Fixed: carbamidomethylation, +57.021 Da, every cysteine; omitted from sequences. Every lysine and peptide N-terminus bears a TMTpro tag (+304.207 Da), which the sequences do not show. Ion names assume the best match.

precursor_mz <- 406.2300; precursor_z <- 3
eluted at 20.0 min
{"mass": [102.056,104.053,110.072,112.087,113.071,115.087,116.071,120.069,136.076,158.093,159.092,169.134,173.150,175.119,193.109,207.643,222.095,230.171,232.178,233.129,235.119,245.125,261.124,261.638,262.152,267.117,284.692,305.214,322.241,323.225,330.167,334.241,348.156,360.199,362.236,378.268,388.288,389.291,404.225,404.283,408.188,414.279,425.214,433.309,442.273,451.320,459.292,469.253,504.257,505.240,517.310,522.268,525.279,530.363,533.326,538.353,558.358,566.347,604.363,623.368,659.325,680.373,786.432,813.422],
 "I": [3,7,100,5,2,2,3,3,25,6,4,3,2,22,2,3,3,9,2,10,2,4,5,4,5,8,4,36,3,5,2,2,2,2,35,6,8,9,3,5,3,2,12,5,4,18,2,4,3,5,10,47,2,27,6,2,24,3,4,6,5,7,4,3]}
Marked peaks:
110.072: Imm-H
112.087: Imm-R-NH3
136.076: Imm-Y
158.093: y1-NH3
175.119: y1
233.129: PY-CO internal
235.119: HP internal
245.125: y2-NH3
261.124: PY internal
261.638: y4 2+
262.152: y2
305.214: whole tag
330.167: y5 2+
334.241: a1
348.156: PYS internal
362.236: b1
408.188: y3-NH3
425.214: y3
459.292: b2
504.257: y4-H2O
505.240: y4-NH3
522.268: y4
530.363: a3
558.358: b3
659.325: y5
Assignment: GPVHPYSR
Certainty: 0.99
Theoretical neutral mass: 1215.6685 Da
Explained intensity: 69%
Bonds covered: 7 of 7
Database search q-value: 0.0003
Order not fixed by the main ion series: none

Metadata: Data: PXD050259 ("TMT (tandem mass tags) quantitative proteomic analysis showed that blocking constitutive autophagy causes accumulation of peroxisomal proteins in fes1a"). Taxonomy: Arabidopsis thaliana. The sample: material: seedlings; medium: MS solid medium. Digestion enzyme: trypsin. Acquisition: HCD on Q Exactive HF.